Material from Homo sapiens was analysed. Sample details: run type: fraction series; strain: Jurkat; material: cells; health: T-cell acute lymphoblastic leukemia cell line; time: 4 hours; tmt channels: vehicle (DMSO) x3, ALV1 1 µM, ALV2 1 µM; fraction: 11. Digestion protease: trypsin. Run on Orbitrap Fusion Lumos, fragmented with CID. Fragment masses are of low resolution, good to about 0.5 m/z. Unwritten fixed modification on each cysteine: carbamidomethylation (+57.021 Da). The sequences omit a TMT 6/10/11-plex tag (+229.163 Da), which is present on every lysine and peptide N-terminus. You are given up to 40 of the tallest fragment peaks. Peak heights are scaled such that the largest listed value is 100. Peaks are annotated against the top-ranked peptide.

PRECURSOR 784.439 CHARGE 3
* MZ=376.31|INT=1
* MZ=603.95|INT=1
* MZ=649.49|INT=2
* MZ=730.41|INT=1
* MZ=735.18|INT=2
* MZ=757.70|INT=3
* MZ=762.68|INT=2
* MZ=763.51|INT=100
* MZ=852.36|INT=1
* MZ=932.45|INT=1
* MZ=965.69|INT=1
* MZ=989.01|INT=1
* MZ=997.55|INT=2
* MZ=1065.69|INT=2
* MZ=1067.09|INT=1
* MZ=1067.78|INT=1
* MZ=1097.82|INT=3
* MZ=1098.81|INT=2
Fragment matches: 762.68 -> y4 | 997.55 -> y14^2
Peptide call: EINLRPQM[+15.9949]SQFLCLK [90%]
PTMs: oxidation on M8 | Formula: C98[13C]8H177N25[15N]2O28S2 | Theoretical neutral mass: 2350.2907 Da | Backbone bonds with an ion: 2 of 14 | Organism: Homo sapiens | Measured neutral mass: 2350.295 Da